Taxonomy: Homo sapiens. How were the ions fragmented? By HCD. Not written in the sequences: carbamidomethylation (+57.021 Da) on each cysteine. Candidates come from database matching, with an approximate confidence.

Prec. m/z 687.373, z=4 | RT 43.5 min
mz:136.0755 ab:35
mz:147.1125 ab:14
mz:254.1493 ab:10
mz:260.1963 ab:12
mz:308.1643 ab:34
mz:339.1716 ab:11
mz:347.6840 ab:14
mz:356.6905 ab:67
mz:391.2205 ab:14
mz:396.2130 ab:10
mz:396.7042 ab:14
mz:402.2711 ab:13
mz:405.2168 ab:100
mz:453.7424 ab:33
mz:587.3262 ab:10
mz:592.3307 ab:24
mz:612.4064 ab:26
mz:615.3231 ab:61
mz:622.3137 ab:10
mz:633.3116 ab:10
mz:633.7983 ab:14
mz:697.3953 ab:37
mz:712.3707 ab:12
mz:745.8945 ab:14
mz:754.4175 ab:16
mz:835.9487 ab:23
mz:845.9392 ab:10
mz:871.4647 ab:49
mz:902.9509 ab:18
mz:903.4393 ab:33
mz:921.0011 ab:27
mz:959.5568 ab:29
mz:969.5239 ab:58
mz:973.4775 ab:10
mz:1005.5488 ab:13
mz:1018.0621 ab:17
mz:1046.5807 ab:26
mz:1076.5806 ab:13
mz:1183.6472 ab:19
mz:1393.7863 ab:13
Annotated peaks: y1 147.1125, y2 260.1963, y4 402.2711, y6 612.4064, y9 959.5568, y10 1046.5807, y11 1183.6472, y11++ 592.3307, y13 1393.7863, y13++ 697.3953, y14++ 754.4175, y15++ 835.9487, y16++ 871.4647, y17++ 921.0011, y18++ 969.5239, y19++ 1018.0621, b6 615.3231, b6++ 308.1643, b7 712.3707, b7++ 356.6905, b8++ 405.2168, b9++ 453.7424, b10 1005.5488, b11 1076.5806, b7-H2O++ 347.6840, b8-H2O++ 396.2130, b8-NH3++ 396.7042, a6 587.3262, Imm-Y 136.0755
Leading candidate: SSNVRAPPPVAYNPIHSPSYPLAALK
Confidence: 99%
Modified residues: none
Chemical formula: C126H196N34O35
Monoisotopic mass: 2745.4602 Da
Share of listed intensity explained: 84%
From protein: Synaptopodin-2 (SYNPO2, Q9UMS6)
Precursor neutral mass: 2745.463 Da